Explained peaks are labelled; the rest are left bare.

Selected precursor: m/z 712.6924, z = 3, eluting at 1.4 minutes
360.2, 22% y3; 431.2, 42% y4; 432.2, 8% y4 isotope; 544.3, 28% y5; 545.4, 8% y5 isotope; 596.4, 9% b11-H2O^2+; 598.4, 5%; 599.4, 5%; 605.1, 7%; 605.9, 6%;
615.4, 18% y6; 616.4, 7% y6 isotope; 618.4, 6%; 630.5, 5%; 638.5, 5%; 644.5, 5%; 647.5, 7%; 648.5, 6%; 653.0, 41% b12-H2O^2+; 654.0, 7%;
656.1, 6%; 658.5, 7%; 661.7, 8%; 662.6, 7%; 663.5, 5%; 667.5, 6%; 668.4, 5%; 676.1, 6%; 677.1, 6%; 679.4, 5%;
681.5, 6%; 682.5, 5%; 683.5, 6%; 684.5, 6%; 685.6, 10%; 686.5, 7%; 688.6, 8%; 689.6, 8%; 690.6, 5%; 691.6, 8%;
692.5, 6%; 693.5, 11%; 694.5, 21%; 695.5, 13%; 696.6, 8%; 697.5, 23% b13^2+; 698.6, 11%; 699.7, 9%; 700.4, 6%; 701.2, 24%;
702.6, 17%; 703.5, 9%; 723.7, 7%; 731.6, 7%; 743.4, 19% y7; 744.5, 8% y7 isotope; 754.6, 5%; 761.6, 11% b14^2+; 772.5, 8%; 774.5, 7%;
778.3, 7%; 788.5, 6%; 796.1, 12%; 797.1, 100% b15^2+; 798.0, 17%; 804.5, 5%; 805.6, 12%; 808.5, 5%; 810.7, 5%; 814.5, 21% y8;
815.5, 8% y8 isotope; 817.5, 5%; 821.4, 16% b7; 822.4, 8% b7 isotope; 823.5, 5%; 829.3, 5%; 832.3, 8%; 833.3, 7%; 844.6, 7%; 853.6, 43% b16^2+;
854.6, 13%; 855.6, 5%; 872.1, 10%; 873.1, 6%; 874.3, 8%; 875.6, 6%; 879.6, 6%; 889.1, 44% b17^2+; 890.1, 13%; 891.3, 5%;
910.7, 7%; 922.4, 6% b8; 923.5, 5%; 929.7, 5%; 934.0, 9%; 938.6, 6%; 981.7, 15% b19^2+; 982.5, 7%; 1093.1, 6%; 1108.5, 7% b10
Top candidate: LM[Oxidation]GEQFVTGETIAQALANAR
Conf.: 0.99
Formula: C91H150N26O31S | Error: -6.0 ppm | Matched intensity: 47% | Backbone bonds with an ion: 10 of 19 | Precursor neutral mass: 2135.055 Da | Order not shown by the fragments: L1-V7, G9-E10, T11-I12, N18-A19

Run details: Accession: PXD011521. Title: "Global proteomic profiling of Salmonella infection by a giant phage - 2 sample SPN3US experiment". Proteins were proteolysed with trypsin. What were the spectra measured on? LTQ Orbitrap Velos. Fragment tolerance: 0.5 m/z.